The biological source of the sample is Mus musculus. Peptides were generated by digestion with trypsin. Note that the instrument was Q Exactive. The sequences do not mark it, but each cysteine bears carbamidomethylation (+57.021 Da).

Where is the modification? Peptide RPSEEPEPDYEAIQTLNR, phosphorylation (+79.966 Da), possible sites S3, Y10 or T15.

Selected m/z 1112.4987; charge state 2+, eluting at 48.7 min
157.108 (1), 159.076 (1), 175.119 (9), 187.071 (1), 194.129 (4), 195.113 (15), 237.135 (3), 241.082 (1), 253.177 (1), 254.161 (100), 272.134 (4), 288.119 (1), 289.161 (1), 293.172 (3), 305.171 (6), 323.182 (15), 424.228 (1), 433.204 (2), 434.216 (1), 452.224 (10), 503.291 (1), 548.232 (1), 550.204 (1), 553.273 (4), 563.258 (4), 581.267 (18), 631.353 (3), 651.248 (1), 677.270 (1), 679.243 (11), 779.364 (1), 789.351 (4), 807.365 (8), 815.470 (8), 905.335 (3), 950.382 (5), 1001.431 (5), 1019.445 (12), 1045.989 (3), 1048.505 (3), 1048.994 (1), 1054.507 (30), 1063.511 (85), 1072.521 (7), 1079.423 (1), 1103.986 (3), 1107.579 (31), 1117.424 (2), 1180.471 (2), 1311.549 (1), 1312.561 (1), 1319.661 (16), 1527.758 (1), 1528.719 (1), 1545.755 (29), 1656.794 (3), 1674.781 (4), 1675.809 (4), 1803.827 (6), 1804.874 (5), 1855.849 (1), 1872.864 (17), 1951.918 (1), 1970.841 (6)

Take y9 at 1107.579, y11 at 1319.661 and y13 at 1545.755: this evidence fits S3 and not Y10. Supporting ion data: y9 at 1107.579, y11 at 1319.661 and y13 at 1545.755. Fit: S3, not T15. The modification resides on S3; written in full, RPS[Phospho]EEPEPDYEAIQTLNR.

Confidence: high, 99%
Peak assignments: y1-18 157.108; y1 175.119; b2-17 237.135; b2 254.161; y2-17 272.134; y2 289.161; b3-98 323.182; b4-98 452.224; y4 503.291; b4 550.204; b5-98 581.267; y5 631.353; a5 651.248; b5 679.243; b7-98 807.365; y7 815.470; b7 905.335; b9-98 1019.445; precursor-98^2 1063.511; precursor-17^2 1103.986; y9 1107.579; b9 1117.424; b11-98 1311.549; b11-98 13C 1312.561; y11 1319.661; y13-18 1527.758; y13-17 1528.719; y13 1545.755; y14-18 1656.794; y14 1674.781; y15 1803.827; y16-98 1872.864; b17-98 1951.918; y16 1970.841